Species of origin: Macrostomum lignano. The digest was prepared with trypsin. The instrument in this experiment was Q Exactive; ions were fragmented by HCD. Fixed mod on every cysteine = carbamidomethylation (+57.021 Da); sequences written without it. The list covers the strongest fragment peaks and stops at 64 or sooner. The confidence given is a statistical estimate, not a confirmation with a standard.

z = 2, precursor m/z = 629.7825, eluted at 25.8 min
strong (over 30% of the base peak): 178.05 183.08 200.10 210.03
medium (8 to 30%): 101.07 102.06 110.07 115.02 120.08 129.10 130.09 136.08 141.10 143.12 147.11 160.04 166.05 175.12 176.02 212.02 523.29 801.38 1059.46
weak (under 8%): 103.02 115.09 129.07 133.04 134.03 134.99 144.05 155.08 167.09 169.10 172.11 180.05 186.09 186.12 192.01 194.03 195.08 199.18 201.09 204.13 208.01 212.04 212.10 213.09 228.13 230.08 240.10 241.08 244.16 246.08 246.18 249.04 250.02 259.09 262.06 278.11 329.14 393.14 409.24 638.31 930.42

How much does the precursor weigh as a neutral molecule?
That works out to 1257.550 Da: (m/z − 1.00728) × 2.

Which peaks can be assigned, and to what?
147.11 y1, 246.18 y2, 409.24 y3, 523.29 y4, 638.31 y5, 801.38 y6, 930.42 y7, 1059.46 y8, 200.10 b2, 329.14 b3, 129.10 y1-H2O, 130.09 y1-NH3, 183.08 b2-NH3, 172.11 a2, 393.14 internal YDN, 101.07 immonium Q, 102.06 immonium E, 136.08 immonium Y

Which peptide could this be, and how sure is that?
1. AQEEYDNYVK | 0.99

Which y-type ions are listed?
y1, y2, y3, y4, y5, y6, y7 and y8.

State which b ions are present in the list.
b2 and b3.

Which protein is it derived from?
Enkurin domain-containing protein (A0A1I8IGU2), residues 286 to 295 (shared; other genes: 4).